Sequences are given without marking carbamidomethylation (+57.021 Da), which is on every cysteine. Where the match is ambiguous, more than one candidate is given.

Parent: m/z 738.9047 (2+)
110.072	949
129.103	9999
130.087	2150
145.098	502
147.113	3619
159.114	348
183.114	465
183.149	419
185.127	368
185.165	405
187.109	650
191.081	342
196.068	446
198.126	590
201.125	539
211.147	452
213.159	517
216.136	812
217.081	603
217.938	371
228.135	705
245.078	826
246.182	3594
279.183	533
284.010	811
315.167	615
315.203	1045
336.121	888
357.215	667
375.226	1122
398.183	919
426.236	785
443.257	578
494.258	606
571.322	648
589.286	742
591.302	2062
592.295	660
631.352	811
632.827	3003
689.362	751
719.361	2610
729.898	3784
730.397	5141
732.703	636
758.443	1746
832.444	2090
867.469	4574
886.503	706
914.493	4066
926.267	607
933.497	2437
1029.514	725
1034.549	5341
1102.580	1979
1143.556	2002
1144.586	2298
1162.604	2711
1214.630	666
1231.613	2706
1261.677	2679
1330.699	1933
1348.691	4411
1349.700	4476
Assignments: 147.11 y1 +K, 246.18 y2 +V, 375.23 y3 +E, 591.30 y5 +TD, 719.36 y6 +Q, 832.44 y7 +L, 933.50 y8 +T, 1034.55 y9 +T, 1162.60 y10 +Q, 1261.68 y11 +V, 1348.69 y12 +S, 216.14 b2 +KS, 315.20 b3 +V, 443.26 b4 +Q, 758.44 b7 +TTL, 886.50 b8 +Q, 1102.58 b10 +TD, 1231.61 b11 +E, 1330.70 b12 +V, 129.10 y1-H2O, 130.09 y1-NH3, 357.22 y3-H2O, 1144.59 y10-H2O, 198.13 b2-H2O, 426.24 b4-NH3, 729.90 parent-H2O²⁺, 730.40 parent-NH3²⁺, 159.11 int SV-CO, 187.11 int SV, 217.08 int TD, 228.14 int VQ, 245.08 int DE, 315.17 int SVQ, 1349.70 y12 M+1
First choice: KSVQTTLQTDEVK
Match confidence: very high, 99%
Modified residues: none
Elemental formula: C62H109N17O24
Calculated mass: 1475.7831 Da
Intensity explained: 73%
Bond coverage: 11 of 12
Protein match: Erlin-2 (ERLIN2, O94905)

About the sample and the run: The sample analysed here came from Homo sapiens. MS/MS fragmentation: HCD.